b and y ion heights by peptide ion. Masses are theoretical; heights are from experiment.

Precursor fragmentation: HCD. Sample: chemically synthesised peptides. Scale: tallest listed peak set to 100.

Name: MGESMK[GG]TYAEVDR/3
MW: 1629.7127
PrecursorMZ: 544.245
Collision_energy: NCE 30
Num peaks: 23
175.119 21 y1
189.069 19 b2
290.146 10 y2
295.151 2 y5++
318.112 11 b3
376.682 4 y6++
389.214 27 y3
389.665 2 b6++
405.144 7 b4
518.257 53 y4
536.184 5 b5
548.275 18 y8++
589.294 100 y5
613.795 9 y9++
657.311 11 y10++
721.833 4 y11++
750.343 13 y12++
752.357 51 y6
778.322 5 b6
853.405 48 y7
879.370 6 b7
1095.543 8 y8
1226.583 1 y9

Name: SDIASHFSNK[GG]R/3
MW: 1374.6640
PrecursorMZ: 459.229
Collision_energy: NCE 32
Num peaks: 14
175.119 10 y1
203.066 26 b2
316.150 2 b3
417.257 14 y2
451.733 55 y6++
495.249 40 y7++
530.768 68 y8++
587.310 41 y9++
618.332 59 y4
644.823 13 y10++
765.400 100 y5
902.459 12 y6
989.491 16 y7
1060.528 6 y8

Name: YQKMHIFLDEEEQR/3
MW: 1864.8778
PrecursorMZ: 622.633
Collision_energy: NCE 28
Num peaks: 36
175.119 8 y1
292.129 45 b2
303.178 25 y2
344.665 15 b5++
345.656 1 y5++
401.207 39 b6++
403.170 1 y6++
420.224 2 b3
432.220 16 y3
459.712 4 y7++
474.742 38 b7++
531.284 23 b8++
533.246 11 y8++
551.265 5 b4
561.263 28 y4
588.797 23 b9++
589.788 7 y9++
653.318 8 b10++
658.318 21 y10++
688.324 36 b5
690.305 47 y5
717.840 6 b11++
723.838 14 y11++
782.361 4 b12++
787.885 88 y12++
801.408 18 b6
805.332 100 y6
846.390 1 b13++
851.914 16 y13++
918.416 71 y7
948.476 8 b7
1061.560 2 b8
1065.485 68 y8
1176.587 2 b9
1178.569 10 y9
1315.628 3 y10